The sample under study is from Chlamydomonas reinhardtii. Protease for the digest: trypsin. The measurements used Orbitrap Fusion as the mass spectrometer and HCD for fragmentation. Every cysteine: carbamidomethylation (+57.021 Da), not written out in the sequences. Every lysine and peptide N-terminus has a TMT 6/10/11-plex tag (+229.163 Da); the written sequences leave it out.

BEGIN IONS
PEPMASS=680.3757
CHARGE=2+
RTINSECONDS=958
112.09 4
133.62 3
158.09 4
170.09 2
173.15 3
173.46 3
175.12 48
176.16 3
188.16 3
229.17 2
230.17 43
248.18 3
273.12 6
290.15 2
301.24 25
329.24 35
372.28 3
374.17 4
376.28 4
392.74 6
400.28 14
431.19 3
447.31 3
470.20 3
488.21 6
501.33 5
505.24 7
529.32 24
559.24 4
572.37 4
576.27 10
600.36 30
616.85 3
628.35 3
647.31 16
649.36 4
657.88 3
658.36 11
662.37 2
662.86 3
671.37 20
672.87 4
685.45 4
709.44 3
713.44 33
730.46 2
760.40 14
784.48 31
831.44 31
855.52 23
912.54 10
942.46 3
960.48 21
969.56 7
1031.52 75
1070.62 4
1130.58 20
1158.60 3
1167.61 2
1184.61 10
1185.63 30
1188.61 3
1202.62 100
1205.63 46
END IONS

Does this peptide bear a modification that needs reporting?
No, none.

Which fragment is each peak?
y1 +R = 175.12, y2 +D = 290.15, y5 +GGT = 505.24, y6 +A = 576.27, y7 +A = 647.31, y8 +L = 760.40, y9 +A = 831.44, y10 +E = 960.48, y11 +A = 1031.52, b1 +V = 329.24, b2 +A = 400.28, b3 +E = 529.32, b4 +A = 600.36, b5 +L = 713.44, b6 +A = 784.48, b7 +A = 855.52, b8 +G = 912.54, b9 +G = 969.56, b11 +TD = 1185.63, y1-NH3 = 158.09, y2-NH3 = 273.12, y3-NH3 = 374.17, y4-NH3 = 431.19, y5-NH3 = 488.21, y6-NH3 = 559.24, y10-H2O = 942.46, b11-H2O = 1167.61, a1 = 301.24, a2 = 372.28, a3 = 501.33, a4 = 572.37, precursor-H2O^2 = 671.37, R-NH3 immonium = 112.09, tag ion = 230.17

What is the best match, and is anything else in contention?
VAEALAAGGTDR (99%)

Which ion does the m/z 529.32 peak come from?
The peak at m/z 529.32 comes from b3, that is, the first 3 residues (VAE), charge 1+.

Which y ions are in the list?
y1, y2, y5, y6, y7, y8, y9, y10 and y11.

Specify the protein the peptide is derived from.
Argonaute-like protein (CHLRE_16g689647v5, A0A2K3CW87), residues 533 to 544.